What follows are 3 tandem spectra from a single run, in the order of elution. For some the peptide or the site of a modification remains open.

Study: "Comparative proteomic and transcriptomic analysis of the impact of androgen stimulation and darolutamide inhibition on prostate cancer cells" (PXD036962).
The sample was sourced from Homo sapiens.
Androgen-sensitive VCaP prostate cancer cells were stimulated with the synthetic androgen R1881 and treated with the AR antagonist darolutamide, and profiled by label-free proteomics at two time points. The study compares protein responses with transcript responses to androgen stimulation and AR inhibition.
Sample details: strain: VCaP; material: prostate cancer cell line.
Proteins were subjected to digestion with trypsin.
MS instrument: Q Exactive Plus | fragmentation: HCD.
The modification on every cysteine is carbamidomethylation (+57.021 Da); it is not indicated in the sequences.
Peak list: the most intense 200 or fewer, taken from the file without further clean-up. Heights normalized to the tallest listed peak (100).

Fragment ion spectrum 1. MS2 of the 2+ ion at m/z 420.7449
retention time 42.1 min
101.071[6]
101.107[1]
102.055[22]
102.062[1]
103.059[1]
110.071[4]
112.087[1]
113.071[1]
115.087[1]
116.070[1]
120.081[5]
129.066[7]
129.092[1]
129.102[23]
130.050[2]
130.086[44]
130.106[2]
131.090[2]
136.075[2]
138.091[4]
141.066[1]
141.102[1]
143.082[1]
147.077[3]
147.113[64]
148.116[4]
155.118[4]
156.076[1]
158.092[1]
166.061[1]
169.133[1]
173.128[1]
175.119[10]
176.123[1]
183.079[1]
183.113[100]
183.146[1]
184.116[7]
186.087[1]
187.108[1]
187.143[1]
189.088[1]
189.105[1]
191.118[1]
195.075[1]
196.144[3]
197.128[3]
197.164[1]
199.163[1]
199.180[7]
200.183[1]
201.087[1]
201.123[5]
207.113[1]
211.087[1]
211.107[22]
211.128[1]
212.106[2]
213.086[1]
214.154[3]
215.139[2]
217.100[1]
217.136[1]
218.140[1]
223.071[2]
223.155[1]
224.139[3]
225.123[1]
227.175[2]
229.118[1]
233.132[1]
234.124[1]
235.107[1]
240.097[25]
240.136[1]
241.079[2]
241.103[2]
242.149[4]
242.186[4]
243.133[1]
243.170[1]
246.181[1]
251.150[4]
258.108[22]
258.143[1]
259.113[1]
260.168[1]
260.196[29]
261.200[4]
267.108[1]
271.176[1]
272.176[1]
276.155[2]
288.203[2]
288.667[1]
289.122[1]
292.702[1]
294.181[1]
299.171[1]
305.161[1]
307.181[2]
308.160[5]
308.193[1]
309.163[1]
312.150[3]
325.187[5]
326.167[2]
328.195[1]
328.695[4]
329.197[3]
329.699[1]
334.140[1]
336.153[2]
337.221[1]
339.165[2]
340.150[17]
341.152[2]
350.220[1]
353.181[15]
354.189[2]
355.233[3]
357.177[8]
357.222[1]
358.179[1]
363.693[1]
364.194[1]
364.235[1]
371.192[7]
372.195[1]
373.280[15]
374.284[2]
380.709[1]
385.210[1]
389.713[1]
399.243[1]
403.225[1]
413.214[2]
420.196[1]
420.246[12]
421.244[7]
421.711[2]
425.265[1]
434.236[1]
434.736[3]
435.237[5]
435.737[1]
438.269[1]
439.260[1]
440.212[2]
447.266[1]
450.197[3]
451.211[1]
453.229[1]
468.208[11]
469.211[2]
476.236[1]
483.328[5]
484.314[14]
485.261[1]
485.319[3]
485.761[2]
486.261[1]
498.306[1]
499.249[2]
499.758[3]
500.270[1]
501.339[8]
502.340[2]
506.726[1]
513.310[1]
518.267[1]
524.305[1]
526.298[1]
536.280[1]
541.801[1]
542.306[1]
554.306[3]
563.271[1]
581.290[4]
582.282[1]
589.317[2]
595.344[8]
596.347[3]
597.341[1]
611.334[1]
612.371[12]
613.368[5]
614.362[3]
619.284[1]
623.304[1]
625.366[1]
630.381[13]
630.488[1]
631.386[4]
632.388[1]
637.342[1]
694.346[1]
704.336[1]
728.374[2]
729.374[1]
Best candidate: E(-h2o)VEQLIK [moderate, 70%]; EVE(-h2o)QLIK [very weak, 15%]
Neutral mass: 839.475 Da
What each peak is under the best match:
101.07  imm. Q
101.11  imm. K
102.06  imm. E
103.06  imm. E M+1
129.10  y1-H2O
130.09  y1-NH3
130.11  y1-H2O M+1
131.09  y1-NH3 M+1
147.11  y1
148.12  y1 M+1
183.11  a2
184.12  a2 M+1
199.18  int. LI-CO
200.18  int. LI-CO M+1
201.12  int. VE-CO
211.11  b2
214.15  int. QL-CO
227.18  int. LI
229.12  int. VE
240.10  int. EQ-H2O
241.10  int. EQ-H2O M+1
242.15  int. QL
242.19  y2-H2O
243.17  y2-NH3
258.11  int. EQ
259.11  int. EQ M+1
260.20  y2
261.20  y2 M+1
307.18  y5-NH3²⁺
339.17  int. VEQ-H2O
340.15  b3
341.15  b3 M+1
353.18  int. EQL-H2O
355.23  int. QLI
357.18  int. VEQ
358.18  int. VEQ M+1
371.19  int. EQL
372.20  int. EQL M+1
373.28  y3
374.28  y3 M+1
440.21  a4
450.20  b4-H2O
468.21  b4
469.21  b4 M+1
483.33  y4-H2O
484.31  y4-NH3
485.32  y4-NH3 M+1
501.34  y4
502.34  y4 M+1
581.29  b5
612.37  y5-H2O
630.38  y5
631.39  y5 M+1
632.39  y5 M+2

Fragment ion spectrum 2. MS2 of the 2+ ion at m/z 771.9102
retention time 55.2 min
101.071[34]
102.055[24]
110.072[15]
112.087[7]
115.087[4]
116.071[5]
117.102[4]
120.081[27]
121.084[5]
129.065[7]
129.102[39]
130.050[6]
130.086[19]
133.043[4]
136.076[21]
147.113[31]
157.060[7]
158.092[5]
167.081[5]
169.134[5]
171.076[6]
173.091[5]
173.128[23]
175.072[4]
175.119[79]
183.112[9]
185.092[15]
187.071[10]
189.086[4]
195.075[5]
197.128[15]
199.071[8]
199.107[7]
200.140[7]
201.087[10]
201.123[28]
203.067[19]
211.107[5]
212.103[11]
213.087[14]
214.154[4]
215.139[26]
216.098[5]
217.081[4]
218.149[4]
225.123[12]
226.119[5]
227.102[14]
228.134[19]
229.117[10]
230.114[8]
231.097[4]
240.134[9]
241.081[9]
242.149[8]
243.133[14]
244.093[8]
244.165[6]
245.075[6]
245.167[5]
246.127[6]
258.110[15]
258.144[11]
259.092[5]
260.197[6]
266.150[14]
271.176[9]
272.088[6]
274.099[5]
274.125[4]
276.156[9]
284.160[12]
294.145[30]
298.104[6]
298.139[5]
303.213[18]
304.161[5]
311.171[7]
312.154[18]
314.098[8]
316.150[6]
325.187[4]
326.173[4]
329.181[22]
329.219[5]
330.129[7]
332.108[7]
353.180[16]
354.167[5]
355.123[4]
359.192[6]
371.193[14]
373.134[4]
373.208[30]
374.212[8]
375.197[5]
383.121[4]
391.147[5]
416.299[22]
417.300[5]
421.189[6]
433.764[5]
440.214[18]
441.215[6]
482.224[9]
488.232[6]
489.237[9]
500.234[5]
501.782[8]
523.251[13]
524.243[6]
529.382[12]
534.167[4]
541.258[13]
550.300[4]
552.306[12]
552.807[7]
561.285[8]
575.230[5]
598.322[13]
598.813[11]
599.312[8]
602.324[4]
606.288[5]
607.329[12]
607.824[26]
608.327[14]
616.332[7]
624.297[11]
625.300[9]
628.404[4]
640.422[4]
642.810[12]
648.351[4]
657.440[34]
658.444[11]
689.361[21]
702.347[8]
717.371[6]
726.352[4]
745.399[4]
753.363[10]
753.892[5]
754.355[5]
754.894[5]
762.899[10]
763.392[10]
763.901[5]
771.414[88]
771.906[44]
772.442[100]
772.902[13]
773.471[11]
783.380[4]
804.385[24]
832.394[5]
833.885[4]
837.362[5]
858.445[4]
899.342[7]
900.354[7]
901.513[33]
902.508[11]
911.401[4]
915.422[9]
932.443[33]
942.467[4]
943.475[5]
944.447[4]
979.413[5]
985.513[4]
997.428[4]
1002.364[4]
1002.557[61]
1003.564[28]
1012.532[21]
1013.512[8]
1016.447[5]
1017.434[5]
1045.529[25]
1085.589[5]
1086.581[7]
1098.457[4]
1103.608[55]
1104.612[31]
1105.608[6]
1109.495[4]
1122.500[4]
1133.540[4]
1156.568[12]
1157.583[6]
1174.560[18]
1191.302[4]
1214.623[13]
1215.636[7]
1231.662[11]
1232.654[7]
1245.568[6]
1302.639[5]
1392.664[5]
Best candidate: E(-h2o)TVQTTEDQILKR [weak, 45%]; ET(-h2o)VQTTEDQILKR [weak, 45%]
Neutral mass: 1541.806 Da
What each peak is under the best match:
101.07  imm. Q
102.06  imm. E
112.09  imm. R-NH3
158.09  y1-NH3
175.12  y1
185.09  a2
195.08  b2-H2O
213.09  b2
284.16  a3
294.15  b3-H2O
303.21  y2
311.17  int. TVQ-H2O
312.15  b3
329.18  int. TVQ
355.12  int. EDQ-H2O
373.13  int. EDQ
416.30  y3
417.30  y3 M+1
440.21  b4
441.22  b4 M+1
501.78  y8²⁺
523.25  b5-H2O
529.38  y4
541.26  b5
552.31  y9²⁺
552.81  y9²⁺ M+1
607.33  y10-H2O²⁺
607.82  y10-NH3²⁺
608.33  y10-NH3²⁺ M+1
616.33  y10²⁺
624.30  b6-H2O
625.30  b6-H2O M+1
657.44  y5
658.44  y5 M+1
762.90  parent-H2O²⁺
763.39  parent-NH3²⁺
771.91  parent²⁺
901.51  y7
1002.56  y8
1003.56  y8 M+1
1085.59  y9-H2O
1086.58  y9-NH3
1103.61  y9
1104.61  y9 M+1
1105.61  y9 M+2
1231.66  y10

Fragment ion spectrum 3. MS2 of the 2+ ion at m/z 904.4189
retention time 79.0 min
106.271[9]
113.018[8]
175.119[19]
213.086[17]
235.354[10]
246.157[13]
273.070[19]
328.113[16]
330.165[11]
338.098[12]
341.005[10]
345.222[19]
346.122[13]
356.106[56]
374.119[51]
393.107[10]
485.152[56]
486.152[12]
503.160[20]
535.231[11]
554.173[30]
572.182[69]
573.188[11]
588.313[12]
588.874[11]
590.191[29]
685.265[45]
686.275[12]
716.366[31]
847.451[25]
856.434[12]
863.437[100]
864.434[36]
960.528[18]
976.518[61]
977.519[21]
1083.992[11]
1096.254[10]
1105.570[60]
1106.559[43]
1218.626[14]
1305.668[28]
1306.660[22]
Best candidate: (fo)-EDTESLEIFQNEVAR [strong, 90%]
Modified residues: formylation on the N-terminus
Elemental formula: C76H118N20O31
Explained intensity: 76%
Backbone bonds with an ion: 12 of 14
Neutral mass: 1806.823 Da
What each peak is:
175.12  y1
246.16  y2
273.07  b2
330.17  int. ESL
345.22  y3
346.12  a3
356.11  b3-H2O
374.12  b3
485.15  b4-H2O
486.15  b4-H2O M+1
503.16  b4
572.18  b5-H2O
573.19  b5-H2O M+1
588.31  y5
590.19  b5
685.27  b6-H2O
686.28  b6-H2O M+1
716.37  y6
863.44  y7
864.43  y7 M+1
976.52  y8
977.52  y8 M+1
1105.57  y9
1218.63  y10
1305.67  y11
1306.66  y11 M+1